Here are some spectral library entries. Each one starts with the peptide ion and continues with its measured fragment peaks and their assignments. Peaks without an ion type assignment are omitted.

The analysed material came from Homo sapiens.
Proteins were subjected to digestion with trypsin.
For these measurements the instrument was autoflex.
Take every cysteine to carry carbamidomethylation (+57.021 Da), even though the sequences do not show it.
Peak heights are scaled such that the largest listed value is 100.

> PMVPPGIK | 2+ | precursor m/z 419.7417
201.11 3 a2+
229.10 3 b2+
317.21 2 y3+
365.22 5 internal PPGI
414.27 26 y4+
425.22 5 b4+
511.32 100 y5+
579.30 3 b6+
610.39 24 y6+
741.43 19 y7+
Match confidence: very high

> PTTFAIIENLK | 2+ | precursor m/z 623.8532
227.17 6 internal II
260.19 6 y2+
282.14 30 b3-H2O+
421.21 9 internal TTFA
447.22 14 b4+
470.26 12 internal IIEN
485.27 11 y4-H2O+
490.26 12 a5+
503.28 27 y4+
515.80 14 y9-H2O++
518.25 12 b5+
599.34 10 y5-NH3+
616.37 29 y5+
631.34 27 b6+
729.45 69 y6+
800.48 100 y7+
873.48 6 b8+
947.56 24 y8+
1030.59 9 y9-H2O+
1031.60 12 y9-H2O+ M+1
1048.60 33 y9+
1100.59 9 b10+
1149.64 22 y10+
Match confidence: very high